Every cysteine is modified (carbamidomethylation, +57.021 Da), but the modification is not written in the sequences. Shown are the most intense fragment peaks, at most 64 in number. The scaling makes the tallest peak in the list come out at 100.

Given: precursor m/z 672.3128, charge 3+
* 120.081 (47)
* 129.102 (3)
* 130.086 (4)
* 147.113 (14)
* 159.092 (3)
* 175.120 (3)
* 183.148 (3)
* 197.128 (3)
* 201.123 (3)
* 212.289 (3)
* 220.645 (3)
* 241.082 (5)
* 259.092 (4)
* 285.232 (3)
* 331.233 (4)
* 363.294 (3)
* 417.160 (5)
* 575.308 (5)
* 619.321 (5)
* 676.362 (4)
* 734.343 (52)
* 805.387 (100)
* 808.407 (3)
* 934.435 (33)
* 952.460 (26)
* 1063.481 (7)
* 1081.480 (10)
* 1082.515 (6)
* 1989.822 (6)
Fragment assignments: 120.081 is imm(F) | 129.102 is y1-H2O | 130.086 is y1-NH3 | 147.113 is y1 | 201.123 is int(SI) | 241.082 is int(EE-H2O) | 259.092 is int(EE) | 331.233 is y3 | 417.160 is int(TDEA) | 575.308 is y5 | 619.321 is b5 | 676.362 is y6 | 734.343 is b6 | 805.387 is b7 | 934.435 is y8 | 952.460 is b8 | 1063.481 is y9 | 1081.480 is b9
ID: RFSIDDAFEEETDEAIK (0.99)
Modifications: none
Calculated mass: 2013.9167 Da
Error: -0.1 ppm
Explained intensity: 89%
Cleavages seen: 9 of 16
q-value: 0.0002
Measured neutral mass: 2013.917 Da
Order not fixed by the main ion series: R1-D5, D13-E14, A15-I16

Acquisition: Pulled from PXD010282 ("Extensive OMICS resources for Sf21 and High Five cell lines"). The study's record names Spodoptera frugiperda and Trichoplusia ni. Sample conditions: strain: High Five; material: cells; extract: tryptic peptides, high pH reversed-phase prefractionated; method: MaxQuant Andromeda peak list, HCD FTMS. The digesting enzyme was trypsin. Fragments with a clear isotope pattern were recalculated as singly charged ions.